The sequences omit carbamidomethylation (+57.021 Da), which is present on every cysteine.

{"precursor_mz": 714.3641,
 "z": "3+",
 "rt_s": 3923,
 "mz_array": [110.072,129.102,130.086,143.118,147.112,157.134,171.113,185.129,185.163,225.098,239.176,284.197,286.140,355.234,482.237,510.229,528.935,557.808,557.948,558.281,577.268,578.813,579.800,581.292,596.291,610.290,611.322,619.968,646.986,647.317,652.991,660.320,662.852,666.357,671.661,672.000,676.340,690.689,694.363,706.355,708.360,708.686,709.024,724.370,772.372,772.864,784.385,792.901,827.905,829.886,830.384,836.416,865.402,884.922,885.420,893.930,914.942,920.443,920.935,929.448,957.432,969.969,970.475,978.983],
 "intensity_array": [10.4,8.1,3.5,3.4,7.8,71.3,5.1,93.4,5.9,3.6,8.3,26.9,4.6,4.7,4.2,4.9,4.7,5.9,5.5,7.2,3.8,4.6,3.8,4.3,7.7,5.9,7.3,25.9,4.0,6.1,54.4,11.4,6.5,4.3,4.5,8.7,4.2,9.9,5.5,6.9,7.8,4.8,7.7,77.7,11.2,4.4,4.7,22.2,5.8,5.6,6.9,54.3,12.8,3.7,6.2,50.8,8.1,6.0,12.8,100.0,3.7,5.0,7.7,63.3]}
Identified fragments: 147.112 (y1); 611.322 (y10++); 724.370 (y12++); 792.901 (y13++); 836.416 (y14++); 893.930 (y15++); 929.448 (y16++); 619.968 (y16+++); 978.983 (y17++); 652.991 (y17+++); 690.689 (y18+++); 185.129 (b2); 284.197 (b3); 355.234 (b4); 920.443 (b9); 129.102 (y1-H2O); 130.086 (y1-NH3); 784.385 (y13-NH3++); 827.905 (y14-NH3++); 884.922 (y15-H2O++); 885.420 (y15-NH3++); 920.935 (y16-NH3++); 969.969 (y17-H2O++); 970.475 (y17-NH3++); 676.340 (b7-H2O); 157.134 (a2); 708.360 (p-H2O+++); 708.686 (p-NH3+++); 143.118 (int VA-CO); 171.113 (int VA); 225.098 (int SH); 286.140 (int VAD); 110.072 (Imm-H); 709.024 (p-NH3+++ isotope)
Interpretation: ALVADSHPESERISMRQSK
ID confidence: very likely
Modifications: none; Chemical formula: C88H149N29O31S; Cleavages seen: 9 of 18; From protein: Spectrin beta chain, non-erythrocytic 1 (SPTBN1, Q01082); Protein positions: 1657-1675; Taxon: Homo sapiens

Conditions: In terms of species, the sample is from Homo sapiens. The sample: method: Q Exactive, LC-MS/MS. The protein sample was treated with trypsin for digestion. Precursors were fragmented using HCD.